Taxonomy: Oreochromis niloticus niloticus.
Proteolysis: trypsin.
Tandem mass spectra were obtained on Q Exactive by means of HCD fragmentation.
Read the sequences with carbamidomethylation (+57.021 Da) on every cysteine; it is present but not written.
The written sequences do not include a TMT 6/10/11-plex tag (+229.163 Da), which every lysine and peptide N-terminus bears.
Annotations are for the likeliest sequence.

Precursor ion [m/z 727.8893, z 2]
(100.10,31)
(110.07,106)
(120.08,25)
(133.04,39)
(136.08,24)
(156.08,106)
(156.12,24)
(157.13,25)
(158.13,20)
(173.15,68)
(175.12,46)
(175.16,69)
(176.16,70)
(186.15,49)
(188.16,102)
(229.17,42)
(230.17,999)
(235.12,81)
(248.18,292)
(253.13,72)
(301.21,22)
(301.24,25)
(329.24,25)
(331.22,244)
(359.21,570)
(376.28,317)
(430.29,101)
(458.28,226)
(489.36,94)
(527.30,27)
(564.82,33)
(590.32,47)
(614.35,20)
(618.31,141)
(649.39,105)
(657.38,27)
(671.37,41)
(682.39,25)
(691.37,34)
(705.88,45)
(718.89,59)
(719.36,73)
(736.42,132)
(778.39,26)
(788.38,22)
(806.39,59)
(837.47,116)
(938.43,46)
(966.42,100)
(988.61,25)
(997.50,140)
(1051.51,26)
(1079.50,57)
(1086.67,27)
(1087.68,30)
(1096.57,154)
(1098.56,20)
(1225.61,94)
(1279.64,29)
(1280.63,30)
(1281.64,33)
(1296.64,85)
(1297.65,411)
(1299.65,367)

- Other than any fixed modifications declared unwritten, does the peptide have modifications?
  Negative.

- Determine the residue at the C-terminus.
  Lysine, written K.

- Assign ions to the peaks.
  Imm-C(cam) (133.04), cleaved tag (230.17), a1 (331.22), b1 (359.21), y1 (376.28), a2 (430.29), b2 (458.28), y2 (489.36), a3 (590.32), b3 (618.31), y3 (649.39), a4 (691.37), parent-H2O 2+ (718.89), b4 (719.36), y4 (736.42), a5 (778.39), b5-H2O (788.38), b5 (806.39), y5 (837.47), a6 (938.43), b6 (966.42), y6 (997.50), a7 (1051.51), b7 (1079.50), y7 (1096.57)

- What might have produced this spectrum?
  EVCTSCLK
Assignment confidence: high
Other contenders: none

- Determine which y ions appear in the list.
  y1, y2, y3, y4, y5, y6 and y7.

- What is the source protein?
  LIM domain containing 2 (limd2, A0A669E6L9), residues 23 to 30.